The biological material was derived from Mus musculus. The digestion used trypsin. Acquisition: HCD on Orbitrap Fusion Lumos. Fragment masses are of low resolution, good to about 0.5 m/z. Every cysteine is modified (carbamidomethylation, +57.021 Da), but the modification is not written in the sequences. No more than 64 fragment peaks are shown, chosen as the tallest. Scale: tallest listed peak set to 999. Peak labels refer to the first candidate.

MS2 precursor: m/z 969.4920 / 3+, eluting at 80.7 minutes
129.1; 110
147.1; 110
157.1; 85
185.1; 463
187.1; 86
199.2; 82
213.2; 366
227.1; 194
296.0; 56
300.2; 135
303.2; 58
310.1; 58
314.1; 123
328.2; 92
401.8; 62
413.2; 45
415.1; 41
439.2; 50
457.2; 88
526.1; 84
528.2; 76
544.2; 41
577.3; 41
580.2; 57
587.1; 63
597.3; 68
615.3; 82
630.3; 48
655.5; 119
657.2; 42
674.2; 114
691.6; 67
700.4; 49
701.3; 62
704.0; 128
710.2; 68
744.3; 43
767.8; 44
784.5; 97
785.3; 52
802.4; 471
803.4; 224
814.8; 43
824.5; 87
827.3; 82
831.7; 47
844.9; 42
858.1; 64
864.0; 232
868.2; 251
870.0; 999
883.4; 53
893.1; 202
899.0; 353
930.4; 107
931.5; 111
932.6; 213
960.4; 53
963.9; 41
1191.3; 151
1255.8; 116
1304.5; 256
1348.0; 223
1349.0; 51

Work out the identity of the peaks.
147.1 (y1 +K), 303.2 (y2 +R), 802.4 (y7), 401.8 (y7++), 930.4 (y8 +K), 704.0 (y12++), 767.8 (y13++ +Q), 932.6 (y16++ +ESL), 1191.3 (y21++), 1255.8 (y22++ +E), 1304.5 (y23++ +P), 870.0 (y23+++), 1348.0 (y24++ +S), 899.0 (y24+++), 213.2 (b2 +LV), 300.2 (b3 +S), 199.2 (b4++ +P), 526.1 (b5 +E), 314.1 (b6++ +T), 827.3 (b8 +EA), 129.1 (y1-H2O), 415.1 (y3-NH3), 784.5 (y7-H2O), 185.1 (a2), 824.5 (b15++ or y14++), 868.2 (y15++ or b16++), 785.3 (y7-H2O isotope), 803.4 (y7 isotope)

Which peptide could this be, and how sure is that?
LVSPETEASEESLQFSLEKPTTAERK, probability 99%

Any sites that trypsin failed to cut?
The number of missed sites is 1: after R25.